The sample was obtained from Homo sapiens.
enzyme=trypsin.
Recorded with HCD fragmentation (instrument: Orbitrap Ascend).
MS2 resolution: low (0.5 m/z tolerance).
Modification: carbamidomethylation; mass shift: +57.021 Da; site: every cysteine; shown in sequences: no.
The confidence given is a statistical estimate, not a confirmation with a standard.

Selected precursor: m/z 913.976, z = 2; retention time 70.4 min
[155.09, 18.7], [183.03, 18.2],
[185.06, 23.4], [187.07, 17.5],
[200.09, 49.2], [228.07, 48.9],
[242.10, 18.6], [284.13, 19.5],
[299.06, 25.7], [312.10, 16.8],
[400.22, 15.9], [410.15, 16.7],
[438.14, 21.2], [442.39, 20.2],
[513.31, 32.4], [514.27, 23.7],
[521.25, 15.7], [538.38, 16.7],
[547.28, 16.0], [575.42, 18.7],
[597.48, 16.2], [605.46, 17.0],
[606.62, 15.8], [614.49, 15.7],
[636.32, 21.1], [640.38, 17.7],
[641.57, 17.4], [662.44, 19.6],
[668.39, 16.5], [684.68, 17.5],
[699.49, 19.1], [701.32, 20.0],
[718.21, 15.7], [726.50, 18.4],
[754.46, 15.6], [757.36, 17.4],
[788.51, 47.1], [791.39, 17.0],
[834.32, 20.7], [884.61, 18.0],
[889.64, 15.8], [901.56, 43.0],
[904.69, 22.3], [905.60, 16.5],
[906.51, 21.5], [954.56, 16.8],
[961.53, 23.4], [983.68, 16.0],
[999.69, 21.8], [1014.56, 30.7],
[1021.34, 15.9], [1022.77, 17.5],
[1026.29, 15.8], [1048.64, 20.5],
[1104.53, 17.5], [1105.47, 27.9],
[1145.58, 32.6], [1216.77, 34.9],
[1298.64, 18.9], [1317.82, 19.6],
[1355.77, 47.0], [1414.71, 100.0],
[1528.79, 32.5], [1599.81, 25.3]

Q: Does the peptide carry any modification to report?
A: Yes. What should be reported: a heavy SILAC label on R17.

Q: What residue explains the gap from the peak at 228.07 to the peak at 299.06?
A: Observed 70.99, residue mass 71.04, matched to alanine (A).

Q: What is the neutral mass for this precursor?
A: It comes to 1825.937 Da, via (m/z − 1.00728) × 2.

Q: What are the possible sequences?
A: NIANPTAMLLSASNMLR(+10)
Match confidence: 0.99
Alternatives: none close

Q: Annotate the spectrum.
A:
y1	185.06
a2	200.09
b2	228.07
b3	299.06
y6	701.32
y7	788.51
y8	901.56
y9	1014.56
y10	1145.58
y11	1216.77
y12	1317.82
y13	1414.71
y14	1528.79
y15	1599.81

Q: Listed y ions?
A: y1, y6, y7, y8, y9, y10, y11, y12, y13, y14 and y15.

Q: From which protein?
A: Isocitrate dehydrogenase [NAD] subunit beta, mitochondrial (IDH3B, O43837), residues 318 to 334.

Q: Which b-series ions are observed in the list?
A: b2 and b3.